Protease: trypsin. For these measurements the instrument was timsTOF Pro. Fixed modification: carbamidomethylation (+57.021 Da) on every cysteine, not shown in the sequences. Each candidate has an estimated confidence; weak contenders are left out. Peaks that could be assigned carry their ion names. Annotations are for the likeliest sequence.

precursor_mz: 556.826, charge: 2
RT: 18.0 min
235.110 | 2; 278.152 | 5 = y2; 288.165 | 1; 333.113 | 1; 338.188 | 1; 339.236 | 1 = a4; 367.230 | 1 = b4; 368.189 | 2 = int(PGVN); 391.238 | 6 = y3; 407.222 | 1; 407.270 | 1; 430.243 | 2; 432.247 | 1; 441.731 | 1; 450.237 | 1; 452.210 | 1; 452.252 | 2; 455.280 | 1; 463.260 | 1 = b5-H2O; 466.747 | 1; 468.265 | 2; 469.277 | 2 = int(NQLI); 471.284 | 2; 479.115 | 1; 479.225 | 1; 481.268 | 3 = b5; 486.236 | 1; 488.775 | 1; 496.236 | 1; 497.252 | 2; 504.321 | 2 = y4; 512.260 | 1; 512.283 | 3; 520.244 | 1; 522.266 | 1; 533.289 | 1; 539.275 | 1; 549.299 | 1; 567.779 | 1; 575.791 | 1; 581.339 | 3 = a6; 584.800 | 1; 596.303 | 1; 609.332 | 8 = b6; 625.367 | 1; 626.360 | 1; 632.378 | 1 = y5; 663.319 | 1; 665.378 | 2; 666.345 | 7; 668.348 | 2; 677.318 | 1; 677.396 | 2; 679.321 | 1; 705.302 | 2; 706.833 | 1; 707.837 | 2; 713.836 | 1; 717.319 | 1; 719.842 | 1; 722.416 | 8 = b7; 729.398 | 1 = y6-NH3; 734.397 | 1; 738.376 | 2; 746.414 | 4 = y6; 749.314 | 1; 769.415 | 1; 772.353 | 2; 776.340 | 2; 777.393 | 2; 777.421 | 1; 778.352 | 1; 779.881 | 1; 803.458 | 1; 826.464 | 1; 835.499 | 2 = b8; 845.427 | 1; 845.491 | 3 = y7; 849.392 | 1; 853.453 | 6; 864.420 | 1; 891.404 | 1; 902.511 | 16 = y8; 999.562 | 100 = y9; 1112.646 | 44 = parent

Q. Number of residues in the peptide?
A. Length: 10 residues.

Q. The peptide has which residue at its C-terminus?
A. K, that is, lysine.

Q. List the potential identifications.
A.
#1 IPGVNQLIMK - firm

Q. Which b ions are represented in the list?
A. b4, b5, b6, b7 and b8.

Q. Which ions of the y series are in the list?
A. y2, y3, y4, y5, y6, y7, y8 and y9.

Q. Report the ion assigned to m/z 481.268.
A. m/z 481.268 is assigned as b5, that is, the first 5 residues (IPGVN), charge 1+.

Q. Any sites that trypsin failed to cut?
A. Missed cleavages: none.